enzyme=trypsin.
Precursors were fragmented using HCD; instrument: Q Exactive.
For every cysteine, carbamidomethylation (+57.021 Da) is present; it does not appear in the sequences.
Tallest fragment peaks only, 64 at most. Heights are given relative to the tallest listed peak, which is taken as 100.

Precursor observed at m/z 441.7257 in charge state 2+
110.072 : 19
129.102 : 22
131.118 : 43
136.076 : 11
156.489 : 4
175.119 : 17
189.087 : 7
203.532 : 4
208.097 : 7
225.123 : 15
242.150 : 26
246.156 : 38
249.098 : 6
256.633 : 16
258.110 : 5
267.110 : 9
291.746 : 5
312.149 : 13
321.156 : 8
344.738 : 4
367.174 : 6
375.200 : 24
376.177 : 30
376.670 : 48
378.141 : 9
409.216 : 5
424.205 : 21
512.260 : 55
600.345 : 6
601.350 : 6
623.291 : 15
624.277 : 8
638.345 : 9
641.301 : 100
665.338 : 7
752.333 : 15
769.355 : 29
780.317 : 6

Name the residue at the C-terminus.
Arginine (R).

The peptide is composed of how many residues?
7 residues long.

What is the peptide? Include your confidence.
{"LQEHEAR": "high, 99%"}

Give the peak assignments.
immonium H = 110.072, y1 = 175.119, b2-NH3 = 225.123, b2 = 242.150, y2 = 246.156, int(EH-H2O) = 249.098, y4^2+ = 256.633, int(QE) = 258.110, int(EH) = 267.110, y5-H2O^2+ = 312.149, y5^2+ = 321.156, y3 = 375.200, y6-H2O^2+ = 376.177, y6-NH3^2+ = 376.670, y4 = 512.260, y5-H2O = 623.291, y5-NH3 = 624.277, y5 = 641.301, y6-NH3 = 752.333, y6 = 769.355

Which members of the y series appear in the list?
y1, y2, y3, y4, y5 and y6.